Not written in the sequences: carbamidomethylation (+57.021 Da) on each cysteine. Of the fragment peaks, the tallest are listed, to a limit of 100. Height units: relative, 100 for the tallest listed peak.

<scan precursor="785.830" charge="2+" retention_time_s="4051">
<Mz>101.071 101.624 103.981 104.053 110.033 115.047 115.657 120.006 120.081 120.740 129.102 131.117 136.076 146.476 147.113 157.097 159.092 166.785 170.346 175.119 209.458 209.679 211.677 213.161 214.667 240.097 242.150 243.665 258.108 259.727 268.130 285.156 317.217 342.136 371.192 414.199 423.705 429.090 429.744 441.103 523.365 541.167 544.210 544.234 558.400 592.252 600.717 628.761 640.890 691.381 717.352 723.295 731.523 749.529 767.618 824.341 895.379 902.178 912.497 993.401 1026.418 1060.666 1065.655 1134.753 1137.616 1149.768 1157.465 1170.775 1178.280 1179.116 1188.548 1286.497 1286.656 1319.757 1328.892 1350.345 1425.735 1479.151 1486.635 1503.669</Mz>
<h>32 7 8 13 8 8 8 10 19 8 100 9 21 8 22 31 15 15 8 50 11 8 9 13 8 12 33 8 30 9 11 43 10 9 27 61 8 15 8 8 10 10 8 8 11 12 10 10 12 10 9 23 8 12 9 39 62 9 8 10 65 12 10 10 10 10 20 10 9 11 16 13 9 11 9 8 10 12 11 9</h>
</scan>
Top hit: [+43.0058]-LQEMMATMCQER
Chance of being right: 0.99
Next best: -
Modifications: carbamylation on the N-terminus
Explained intensity: 47%
Annotation: a1 = 129.102, y8 = 1026.418, y7 = 895.379, b3 = 414.199, y1 = 175.119, b2 = 285.156, y6 = 824.341, imm(Q) = 101.071, b1 = 157.097, internal QE = 258.108, y5 = 723.295, y9 = 1157.465, imm(M) = 104.053, y10 = 1286.497, internal QE-H2O = 240.097, y4 = 592.252, b2-NH3 = 268.130

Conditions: Derived from Homo sapiens. Conditions of this sample: clinical group: histologically normal; time: adult; material: CD4+ T cells; extract: basic reversed-phase peptide fractionation; method: basic reversed-phase fractionation, LTQ Orbitrap Velos; fraction: 20. The protease here was trypsin. Method used for fragmentation: HCD.